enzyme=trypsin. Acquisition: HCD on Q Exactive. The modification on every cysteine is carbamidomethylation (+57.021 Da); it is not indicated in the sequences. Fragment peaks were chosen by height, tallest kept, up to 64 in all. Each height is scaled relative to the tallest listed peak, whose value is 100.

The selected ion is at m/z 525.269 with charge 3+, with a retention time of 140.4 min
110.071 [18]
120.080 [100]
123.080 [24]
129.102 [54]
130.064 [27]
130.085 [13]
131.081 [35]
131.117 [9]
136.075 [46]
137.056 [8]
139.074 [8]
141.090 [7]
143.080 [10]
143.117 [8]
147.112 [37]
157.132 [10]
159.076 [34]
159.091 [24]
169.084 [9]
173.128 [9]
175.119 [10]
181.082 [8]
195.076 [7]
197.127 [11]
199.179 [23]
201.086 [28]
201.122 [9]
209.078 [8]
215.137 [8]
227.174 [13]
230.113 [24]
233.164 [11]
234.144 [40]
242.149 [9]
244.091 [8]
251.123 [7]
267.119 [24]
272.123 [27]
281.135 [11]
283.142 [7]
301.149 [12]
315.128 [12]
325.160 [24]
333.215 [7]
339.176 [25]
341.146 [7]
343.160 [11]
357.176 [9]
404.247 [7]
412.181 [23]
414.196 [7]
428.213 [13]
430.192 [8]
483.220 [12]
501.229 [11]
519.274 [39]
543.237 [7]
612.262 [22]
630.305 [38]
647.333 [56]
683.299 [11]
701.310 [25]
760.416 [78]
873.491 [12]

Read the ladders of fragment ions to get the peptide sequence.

Precursor neutral mass is 1572.785 Da (m/z 525.269, charge state 3+).

y series, C-terminal residue first, counted from water plus a proton (19.018):
y1 147.112: +128.094 = K
y2 234.144: +87.032 = S
y3 333.215: +99.071 = V
y4 404.247: +71.032 = A
y5 519.274: +115.027 = D
y6 647.333: +128.059 = Q
y7 760.416: +113.083 = L/I
y8 873.491: +113.075 = L/I
From: last y ion; to: whole peptide (MH+); difference: 700.30 = a gap, not read here

b ladder, read from the N-terminal end, beginning with a proton (1.007):
b2 159.076: +158.069 = maybe A + S, or G + T; order not shown
b3 230.113: +71.037 = A
b4 301.149: +71.036 = A
b5 430.192: +129.043 = E
b6 501.229: +71.037 = A
b8 701.310: +200.081 = maybe A + E; order not shown

Putting the steps together: <158.069>AAEA<200.081>LLQDAVSK. This is not a full sequence. Read L as L or I.

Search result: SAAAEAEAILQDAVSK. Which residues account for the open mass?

SA accounts for the 158.069 gap (calc. 158.069).
EA accounts for the 200.081 gap (calc. 200.080).
Calculated mass 1572.800 Da; observed 1572.785 Da.

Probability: 0.90
Peak assignments: 760.416 -> y7+ | 647.333 -> y6+ | 129.102 -> y1-H2O+ | 234.144 -> y2+ | 519.274 -> y5+ | 630.305 -> y6-NH3+ | 147.112 -> y1+ | 131.081 -> a2+ | 159.076 -> b2+ | 201.086 -> int(AE) | 272.123 -> int(AAE) | 701.310 -> b8+ | 230.113 -> b3+ | 199.179 -> int(IL-CO) | 412.181 -> b5-H2O+ | 612.262 -> b7-H2O+ | 130.085 -> y1-NH3+ | 227.174 -> int(IL) | 428.213 -> int(LQDA) | 301.149 -> b4+ | 483.220 -> b6-H2O+ | 315.128 -> int(QDA) | 873.491 -> y8+ | 683.299 -> b8-H2O+ | 501.229 -> b6+ | 343.160 -> int(AAAE) | 143.080 -> int(AA) | 357.176 -> int(LQD) | 242.149 -> int(LQ) | 244.091 -> int(QD) | 430.192 -> b5+ | 283.142 -> b4-H2O+ | 414.196 -> int(QDAV) | 404.247 -> y4+ | 333.215 -> y3+